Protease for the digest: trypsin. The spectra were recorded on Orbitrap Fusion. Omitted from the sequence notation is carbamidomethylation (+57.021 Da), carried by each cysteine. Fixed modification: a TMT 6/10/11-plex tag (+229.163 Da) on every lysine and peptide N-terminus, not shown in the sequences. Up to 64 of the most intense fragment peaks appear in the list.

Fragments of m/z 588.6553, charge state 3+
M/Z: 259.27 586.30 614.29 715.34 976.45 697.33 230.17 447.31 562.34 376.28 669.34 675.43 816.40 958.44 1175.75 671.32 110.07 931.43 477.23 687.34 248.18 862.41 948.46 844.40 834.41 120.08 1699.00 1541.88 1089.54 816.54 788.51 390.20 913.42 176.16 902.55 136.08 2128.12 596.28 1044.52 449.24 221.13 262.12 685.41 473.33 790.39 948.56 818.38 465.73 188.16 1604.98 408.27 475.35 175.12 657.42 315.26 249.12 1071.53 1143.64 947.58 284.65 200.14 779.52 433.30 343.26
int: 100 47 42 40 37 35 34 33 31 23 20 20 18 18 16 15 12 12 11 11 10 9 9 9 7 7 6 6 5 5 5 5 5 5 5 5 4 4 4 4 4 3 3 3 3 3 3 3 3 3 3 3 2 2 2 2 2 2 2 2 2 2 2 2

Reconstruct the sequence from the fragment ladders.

At charge 3+, a precursor m/z of 588.6553 gives a neutral mass of 1762.944 Da.

y series, C-terminal residue first, counted from water plus a proton (19.018):
y1 376.28: +357.26 = K(+229.16)
y2 447.31: +71.03 = A
y3 562.34: +115.03 = D
y4 675.43: +113.09 = L/I
y5 788.51: +113.08 = L/I
y6 902.55: +114.04 = N
Intact peptide (MH+) less the final y ion: 861.40 = an unresolved gap

b-ion series, N-terminus onward, starting at 1.007 (a proton):
b1 390.20: +389.19 = C(+57.02) with the terminal +229.16
b2 477.23: +87.03 = S
b3 614.29: +137.06 = H
b4 715.34: +101.05 = T
b5 862.41: +147.07 = F
b6 976.45: +114.04 = N
b7 1089.54: +113.09 = L/I

It matches CSHTFNLLDAK, which is 1762.944 Da by calculation. The masses do not tell L from I, so that choice is not read from the ladders.

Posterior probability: 0.99
Ions assigned: imm H (110.07); imm F (120.08); int(TF-CO) (221.13); intact tag (230.17); int(TF) (249.12); int(FN) (262.12); y1 (376.28); b1 (390.20); y2 (447.31); a2 (449.24); b2 (477.23); y3 (562.34); a3 (586.30); b3-H2O (596.28); b3 (614.29); y4-H2O (657.42); y4 (675.43); a4 (687.34); b4-H2O (697.33); b4 (715.34); y5 (788.51); a5 (834.41); b5-H2O (844.40); b5 (862.41); y6 (902.55); a6 (948.46); b6-H2O (958.44); b6 (976.45); b7-H2O (1071.53); b7 (1089.54)